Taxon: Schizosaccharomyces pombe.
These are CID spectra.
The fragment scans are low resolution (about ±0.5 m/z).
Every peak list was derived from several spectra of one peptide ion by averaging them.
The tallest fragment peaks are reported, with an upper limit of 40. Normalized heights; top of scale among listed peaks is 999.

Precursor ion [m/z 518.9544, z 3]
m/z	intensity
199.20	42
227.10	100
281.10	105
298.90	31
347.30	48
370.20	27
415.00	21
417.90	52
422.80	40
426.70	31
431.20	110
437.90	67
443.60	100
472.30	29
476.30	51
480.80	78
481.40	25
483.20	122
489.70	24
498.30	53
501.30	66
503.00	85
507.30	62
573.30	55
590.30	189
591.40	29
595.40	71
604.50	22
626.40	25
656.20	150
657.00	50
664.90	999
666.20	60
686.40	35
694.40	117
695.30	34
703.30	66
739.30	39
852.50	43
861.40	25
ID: LLPSALVSALNEDGR, confident, 99%
Modified residues: none
Molecular formula: C67H115N19O23
Calculated monoisotopic mass: 1553.8413 Da
Explained intensity: 63%
Bonds covered: 7 of 14
Source protein: Sulfate adenylyltransferase (sua1, P78937)
Location: 404-418
Peak annotations:
199.20 → a2+
227.10 → b2+
347.30 → y3+
431.20 → y8++
476.30 → y4+
480.80 → y9++
483.20 → b10++
590.30 → y5+
591.40 → y5+ iso1
595.40 → b6+
664.90 → y13++
694.40 → b7+
695.30 → b7+ iso1
703.30 → y6+
852.50 → b9+
861.40 → y8+